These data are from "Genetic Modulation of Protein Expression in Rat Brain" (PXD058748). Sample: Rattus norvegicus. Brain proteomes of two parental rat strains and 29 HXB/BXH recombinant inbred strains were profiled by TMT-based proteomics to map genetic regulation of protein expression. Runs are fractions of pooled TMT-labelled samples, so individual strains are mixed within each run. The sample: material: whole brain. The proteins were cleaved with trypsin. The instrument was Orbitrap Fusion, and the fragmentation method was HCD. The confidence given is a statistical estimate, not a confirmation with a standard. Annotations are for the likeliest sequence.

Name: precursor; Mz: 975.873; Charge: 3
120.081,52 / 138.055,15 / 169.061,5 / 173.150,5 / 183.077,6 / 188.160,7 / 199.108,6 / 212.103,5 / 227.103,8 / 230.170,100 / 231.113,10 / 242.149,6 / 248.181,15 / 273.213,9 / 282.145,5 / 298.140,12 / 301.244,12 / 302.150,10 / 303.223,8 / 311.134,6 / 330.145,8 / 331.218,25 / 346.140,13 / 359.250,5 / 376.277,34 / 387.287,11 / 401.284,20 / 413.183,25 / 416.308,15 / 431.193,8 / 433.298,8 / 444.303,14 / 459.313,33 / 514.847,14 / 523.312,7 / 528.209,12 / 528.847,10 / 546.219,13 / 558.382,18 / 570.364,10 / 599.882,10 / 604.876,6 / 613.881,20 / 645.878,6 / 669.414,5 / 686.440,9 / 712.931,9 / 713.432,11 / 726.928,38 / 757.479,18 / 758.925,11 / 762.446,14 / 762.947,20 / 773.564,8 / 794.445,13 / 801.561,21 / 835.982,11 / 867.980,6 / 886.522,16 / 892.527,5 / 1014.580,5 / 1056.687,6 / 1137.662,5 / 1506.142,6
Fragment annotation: 230.170 (tag ion) | 120.081 (immonium F) | 376.277 (y1) | 459.313 (y2-CH4SO) | 331.218 (b1) | 801.561 (b3) | 401.284 (b3++) | 757.479 (y5-CH4SO) | 558.382 (y3-CH4SO) | 886.522 (y6-CH4SO) | 416.308 (a2) | 444.303 (b2) | 794.445 (b11++) | 298.140 (PEA internal) | 758.925 (b10++) | 528.847 (b6++) | 686.440 (y4-CH4SO) | 303.223 (a1) | 773.564 (a3) | 523.312 (y2) | 867.980 (b12++) | 1056.687 (b6) | 645.878 (b8++) | 359.250 (y1-NH3) | 1014.580 (y7-CH4SO)
Best candidate: [TMT6plex]-TLK[TMT6plex]PGTM[Oxidation]SPEAFLQEAQVM[Oxidation]K[TMT6plex] (confident)
PTMs: a TMT 6/10/11-plex tag on the N-terminus, a TMT 6/10/11-plex tag on K3, oxidation on M7, oxidation on M19 and a TMT 6/10/11-plex tag on K20
Chemical formula: C121[13C]12H220N27[15N]3O38S2
Matched intensity: 53%
Bond coverage: 10 of 19
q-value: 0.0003
Protein: Proto-oncogene tyrosine-protein kinase Src (Src, Q9WUD9)
Position in protein: 299-318
Taxon: Rattus norvegicus
Precursor neutral mass: 2924.597 Da
Residues whose order the peaks leave open: P4-T6, M7-S8, P9-E10, L13-V18